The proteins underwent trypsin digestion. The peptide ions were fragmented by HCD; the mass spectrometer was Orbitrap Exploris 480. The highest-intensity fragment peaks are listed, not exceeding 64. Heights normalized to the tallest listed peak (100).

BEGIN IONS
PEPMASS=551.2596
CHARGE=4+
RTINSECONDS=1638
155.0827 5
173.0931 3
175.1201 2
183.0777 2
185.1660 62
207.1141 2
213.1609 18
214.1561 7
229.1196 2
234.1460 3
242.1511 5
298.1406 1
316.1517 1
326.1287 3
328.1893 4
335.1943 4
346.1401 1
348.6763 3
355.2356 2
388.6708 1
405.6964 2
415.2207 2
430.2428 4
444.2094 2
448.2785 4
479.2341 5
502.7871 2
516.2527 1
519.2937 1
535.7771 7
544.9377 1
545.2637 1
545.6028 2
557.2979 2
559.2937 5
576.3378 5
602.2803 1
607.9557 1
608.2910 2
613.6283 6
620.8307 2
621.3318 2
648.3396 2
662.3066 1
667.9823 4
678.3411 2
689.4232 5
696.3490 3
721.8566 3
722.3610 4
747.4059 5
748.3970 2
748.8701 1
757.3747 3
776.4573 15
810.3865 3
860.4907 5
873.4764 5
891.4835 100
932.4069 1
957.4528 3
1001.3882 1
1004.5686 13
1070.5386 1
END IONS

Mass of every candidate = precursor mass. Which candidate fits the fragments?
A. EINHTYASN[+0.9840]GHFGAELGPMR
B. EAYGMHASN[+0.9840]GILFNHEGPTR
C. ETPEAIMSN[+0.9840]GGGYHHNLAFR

Answer: B
Matched b and y ions per candidate: 2 for A, 17 for B and 1 for C.

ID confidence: very strong
Explained peaks: 535.7771 is y9++, 613.6283 is y17+++, 479.2341 is y8++, 559.2937 is y5, 430.2428 is y4, 667.9823 is y18+++, 722.3610 is y13++ isotope, 810.3865 is y7, 757.3747 is y14++, 173.0931 is a2, 957.4528 is y8, 721.8566 is y13++, 696.3490 is y6, 348.6763 is y6++, 678.3411 is y12++, 405.6964 is y7++, 621.3318 is y11++ isotope, 183.0777 is b2-H2O, 620.8307 is y11++, 207.1141 is y4-NH3++, 175.1201 is y1, 346.1401 is b3-H2O, 1001.3882 is b10-H2O, 1070.5386 is y9, 748.8701 is y14-NH3++